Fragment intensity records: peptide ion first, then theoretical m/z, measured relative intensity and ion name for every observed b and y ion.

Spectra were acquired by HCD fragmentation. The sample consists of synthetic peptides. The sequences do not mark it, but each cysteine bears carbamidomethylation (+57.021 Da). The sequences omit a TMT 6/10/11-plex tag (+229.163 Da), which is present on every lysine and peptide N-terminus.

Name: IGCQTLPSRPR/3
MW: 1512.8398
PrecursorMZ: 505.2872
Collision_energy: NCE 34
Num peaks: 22
175.12 16 y1
214.64 2 y3++
272.17 15 y2
306.68 38 y5++
343.25 7 b1
363.22 14 y6++
400.28 10 b2
413.75 4 y7++
428.27 2 y3
477.78 3 y8++
515.30 6 y4
557.79 3 y9++
560.31 31 b3
586.30 19 y10++
612.36 100 y5
621.84 11 b9++
670.37 12 b10++
688.36 27 b4
725.44 9 y6
789.41 41 b5
826.49 3 y7
902.50 8 b6

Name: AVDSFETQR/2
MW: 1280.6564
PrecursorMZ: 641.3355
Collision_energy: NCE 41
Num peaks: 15
175.12 94 y1
301.21 60 b1
303.18 13 y2
400.28 25 b2
404.23 47 y3
515.30 92 b3
533.27 7 y4
602.33 79 b4
680.34 9 y5
749.40 49 b5
767.37 100 y6
878.45 42 b6
882.40 16 y7
979.49 7 b7
981.46 14 y8

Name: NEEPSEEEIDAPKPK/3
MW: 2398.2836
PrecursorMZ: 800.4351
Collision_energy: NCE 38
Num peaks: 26
344.21 21 b1
376.28 33 y1
415.80 15 y3++
464.32 100 y4++
473.26 37 b2
473.33 4 y2
499.84 81 y5++
557.36 6 y6++
602.30 84 b3
613.90 3 y7++
699.35 5 b4
742.94 3 y9++
786.38 14 b5
830.59 33 y3
899.50 6 y12++
915.43 22 b6
927.64 52 y4
998.68 15 y5
1012.51 3 b14++
1044.47 20 b7
1113.70 9 y6
1173.51 20 b8
1226.79 2 y7
1286.59 3 b9
1401.62 22 b10
1472.66 6 b11

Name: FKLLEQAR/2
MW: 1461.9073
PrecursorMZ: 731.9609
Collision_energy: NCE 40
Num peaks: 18
175.12 100 y1
246.16 14 y2
374.21 47 y3
377.24 30 b1
480.84 22 b4++
503.26 13 y4
543.85 5 y7++
545.36 46 b5++
609.39 46 b6++
616.34 17 y5
644.91 19 b7++
729.43 21 y6
734.50 31 b2
847.58 26 b3
960.66 21 b4
1086.68 18 y7
1089.71 31 b5
1217.77 12 b6

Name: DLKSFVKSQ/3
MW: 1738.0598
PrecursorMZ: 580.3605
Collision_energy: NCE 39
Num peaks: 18
147.08 8 y1
234.11 14 y2
345.20 100 b1
408.27 32 b3++
451.79 30 b4++
458.28 22 b2
525.32 78 b5++
574.86 38 b6++
591.37 62 y3
641.40 22 y7++
690.43 41 y4
697.94 100 y8++
815.54 8 b3
837.50 24 y5
902.57 8 b4
924.54 38 y6
1049.64 8 b5
1148.71 8 b6